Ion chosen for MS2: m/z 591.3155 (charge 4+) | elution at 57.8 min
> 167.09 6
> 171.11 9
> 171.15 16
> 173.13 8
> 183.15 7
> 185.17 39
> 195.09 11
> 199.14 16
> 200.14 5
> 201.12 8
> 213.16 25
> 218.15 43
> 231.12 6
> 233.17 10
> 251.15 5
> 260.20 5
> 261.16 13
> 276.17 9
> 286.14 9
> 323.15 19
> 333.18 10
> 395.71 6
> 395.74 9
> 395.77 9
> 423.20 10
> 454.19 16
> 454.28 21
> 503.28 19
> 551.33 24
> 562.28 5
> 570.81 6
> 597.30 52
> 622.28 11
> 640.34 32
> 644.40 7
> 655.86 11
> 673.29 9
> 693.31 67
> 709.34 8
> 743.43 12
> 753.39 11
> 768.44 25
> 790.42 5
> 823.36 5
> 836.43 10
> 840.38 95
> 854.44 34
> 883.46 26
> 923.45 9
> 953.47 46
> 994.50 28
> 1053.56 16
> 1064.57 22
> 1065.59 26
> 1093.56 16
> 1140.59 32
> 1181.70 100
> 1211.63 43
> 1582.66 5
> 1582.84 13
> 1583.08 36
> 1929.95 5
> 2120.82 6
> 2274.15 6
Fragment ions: y2 +AK 218.15 | y3 +D 333.18 | y3 2+ 167.09 | y5 +GL 503.28 | y6 +H 640.34 | y7 +K 768.44 | y8 +D 883.46 | y10 +GL 1053.56 | y11 +S 1140.59 | y11 2+ 570.81 | y12 +A 1211.63 | y13 2+ +V 655.86 | b2 +GH 195.09 | b3 +Q 323.15 | b4 +M 454.19 | b6 +PA 622.28 | b7 +A 693.31 | b8 +F 840.38 | b9 +L 953.47 | y2-H2O 200.14 | y2-NH3 201.12 | b8-NH3 823.36 | int(VA) 171.11 | int(VV-CO) 171.15 | int(VV) 199.14 | int(FL-CO) 233.17 | int(FL) 261.16 | int(GLD) 286.14 | int(HGLD) 423.20
Proposed peptide: GHQMPAAFLVVASGLDKHGLDAK [secure, 99%]
PTMs: none
Monoisotopic mass: 2361.2263 Da
Matched intensity: 51%
Bonds covered: 17 of 22
Precursor neutral mass: 2361.233 Da
Looks chimeric with: VLFSFNPITGVPSHEK (3+), giving b2 213.16 | y5 597.30 | y7 753.39 | y8 854.44 | y10 1064.57

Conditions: Sample: Schistosoma mansoni. Experimental condition: material: esophageal fragment; time: adult, 45 days after mouse infection. The protease here was trypsin.